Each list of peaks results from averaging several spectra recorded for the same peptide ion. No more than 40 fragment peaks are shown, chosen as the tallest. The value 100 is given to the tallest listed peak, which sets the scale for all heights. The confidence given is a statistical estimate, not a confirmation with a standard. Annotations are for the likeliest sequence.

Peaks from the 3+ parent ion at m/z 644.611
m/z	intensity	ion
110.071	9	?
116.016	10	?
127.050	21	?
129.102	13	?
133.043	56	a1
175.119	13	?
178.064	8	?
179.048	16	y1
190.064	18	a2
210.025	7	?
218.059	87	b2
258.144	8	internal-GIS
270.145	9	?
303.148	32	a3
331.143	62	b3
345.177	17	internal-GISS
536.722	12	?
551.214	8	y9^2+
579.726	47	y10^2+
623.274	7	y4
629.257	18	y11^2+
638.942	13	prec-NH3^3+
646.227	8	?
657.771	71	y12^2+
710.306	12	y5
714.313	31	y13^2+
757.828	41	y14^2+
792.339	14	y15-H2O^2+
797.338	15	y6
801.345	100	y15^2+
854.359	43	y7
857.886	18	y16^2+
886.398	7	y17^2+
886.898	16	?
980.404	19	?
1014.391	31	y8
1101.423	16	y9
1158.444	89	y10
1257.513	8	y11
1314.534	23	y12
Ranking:
* C[Carbamidomethyl]GISSLGVGSC[Carbamidomethyl]GSSC[Carbamidomethyl]RKC[Carbamidomethyl] | 99%
Modifications: carbamidomethylation on C1, carbamidomethylation on C11, carbamidomethylation on C15 and carbamidomethylation on C18 | Chemical formula: C72H126N26O28S4 | Explained intensity: 86% | Cleavages seen: 15 of 17 | Source protein: Keratin, type II cuticular Hb1 (KRT81, Q14533) | Residues: 488-505 | Order not fixed by the main ion series: C15-K17

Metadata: The sample is from Homo sapiens. Fragmentation mode: HCD.